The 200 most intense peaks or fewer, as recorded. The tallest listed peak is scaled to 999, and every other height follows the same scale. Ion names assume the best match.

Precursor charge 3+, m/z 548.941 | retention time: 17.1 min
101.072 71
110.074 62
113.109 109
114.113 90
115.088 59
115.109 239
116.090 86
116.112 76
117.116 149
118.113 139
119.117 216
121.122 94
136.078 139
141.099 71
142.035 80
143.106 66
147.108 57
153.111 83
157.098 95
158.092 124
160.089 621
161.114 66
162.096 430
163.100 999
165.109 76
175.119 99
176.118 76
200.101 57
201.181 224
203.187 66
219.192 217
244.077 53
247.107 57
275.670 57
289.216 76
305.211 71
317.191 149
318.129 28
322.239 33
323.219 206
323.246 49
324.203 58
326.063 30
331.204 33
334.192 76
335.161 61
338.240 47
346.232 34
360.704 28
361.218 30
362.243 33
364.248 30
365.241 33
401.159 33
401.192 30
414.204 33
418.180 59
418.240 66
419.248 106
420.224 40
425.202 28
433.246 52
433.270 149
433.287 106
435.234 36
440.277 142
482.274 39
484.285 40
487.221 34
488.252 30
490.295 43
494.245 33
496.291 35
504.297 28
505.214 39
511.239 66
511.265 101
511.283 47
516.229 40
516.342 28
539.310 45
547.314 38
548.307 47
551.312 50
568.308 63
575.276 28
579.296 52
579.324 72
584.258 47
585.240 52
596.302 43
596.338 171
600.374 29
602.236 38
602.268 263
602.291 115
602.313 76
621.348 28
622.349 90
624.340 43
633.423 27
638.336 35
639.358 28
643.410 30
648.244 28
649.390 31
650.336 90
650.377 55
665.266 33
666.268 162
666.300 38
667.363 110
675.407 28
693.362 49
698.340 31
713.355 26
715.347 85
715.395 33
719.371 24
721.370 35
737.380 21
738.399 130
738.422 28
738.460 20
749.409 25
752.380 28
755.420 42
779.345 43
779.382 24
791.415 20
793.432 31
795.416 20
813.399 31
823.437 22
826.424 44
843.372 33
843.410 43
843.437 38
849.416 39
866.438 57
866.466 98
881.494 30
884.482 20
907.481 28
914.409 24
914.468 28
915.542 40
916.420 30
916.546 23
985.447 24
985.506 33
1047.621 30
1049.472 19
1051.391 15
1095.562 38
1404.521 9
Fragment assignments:
mz,ion
175.12,y1+ +R
666.27,y5+
779.35,y6+ +L
1049.47,y9+ +AAQ
433.27,b1+ +(itraq8)-Q
596.34,b2+ +Y
667.36,b3+ +A
738.40,b4+ +A
866.47,b5+ +Q
158.09,y1-NH3+
318.13,y2-NH3+
505.21,y4-CH4SO+
602.27,y5-CH4SO+
843.41,y7-CH4SO+
579.30,b2-NH3+
650.34,b3-NH3+
721.37,b4-NH3+
136.08,immonium Y
305.21,intact tag
113.11,reporter
114.11,reporter
115.11,reporter
116.11,reporter
117.12,reporter
118.11,reporter
119.12,reporter
121.12,reporter
Sequence: (itraq8)-QYAAQLPSM(ox)C(cam)R, very strong
Cleavages seen: 7 of 10
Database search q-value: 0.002
Protein's organism: Oryza sativa
Observed mass: 1643.801 Da
Order not fixed by the main ion series: P7-C10

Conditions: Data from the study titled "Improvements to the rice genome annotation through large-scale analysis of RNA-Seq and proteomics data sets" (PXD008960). Species of origin: Oryza sativa. Protein cleavage by trypsin.